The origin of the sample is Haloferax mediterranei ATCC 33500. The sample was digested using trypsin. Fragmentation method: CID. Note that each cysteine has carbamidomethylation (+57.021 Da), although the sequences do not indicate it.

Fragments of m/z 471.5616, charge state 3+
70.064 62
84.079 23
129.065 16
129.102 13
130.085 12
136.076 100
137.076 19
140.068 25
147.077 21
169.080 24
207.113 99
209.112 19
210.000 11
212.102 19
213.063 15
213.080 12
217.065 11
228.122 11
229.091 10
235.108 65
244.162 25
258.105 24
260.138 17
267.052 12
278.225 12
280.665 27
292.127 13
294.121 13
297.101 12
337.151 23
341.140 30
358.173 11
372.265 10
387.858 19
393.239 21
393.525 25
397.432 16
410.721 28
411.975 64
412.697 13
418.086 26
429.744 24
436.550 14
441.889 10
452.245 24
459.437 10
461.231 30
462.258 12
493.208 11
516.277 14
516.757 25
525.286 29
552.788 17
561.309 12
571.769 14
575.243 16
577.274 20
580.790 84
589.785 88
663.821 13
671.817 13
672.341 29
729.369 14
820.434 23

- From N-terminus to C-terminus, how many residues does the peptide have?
  12 residues long.

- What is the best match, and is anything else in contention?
  1. AYEQTPYGMKPK - 0.90

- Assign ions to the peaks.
  136.076: imm. Y, 207.113: a2, 580.790: y10-H2O++, 235.108: b2, 70.064: imm. P, 525.286: y9++, 410.721: y7++, 280.665: y5++, 244.162: y2, 516.757: y9-NH3++, 452.245: y8-H2O++, 820.434: y7, 575.243: b5-H2O, 516.277: y9-H2O++, 129.102: y1-H2O, 130.085: y1-NH3, 372.265: y3

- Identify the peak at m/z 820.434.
  The peak at m/z 820.434 is y7: the last 7 residues (PYGMKPK), charge 1+.

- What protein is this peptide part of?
  Large ribosomal subunit protein uL3 (rplC, I3R7Q9), residues 87 to 98.

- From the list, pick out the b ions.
  b2.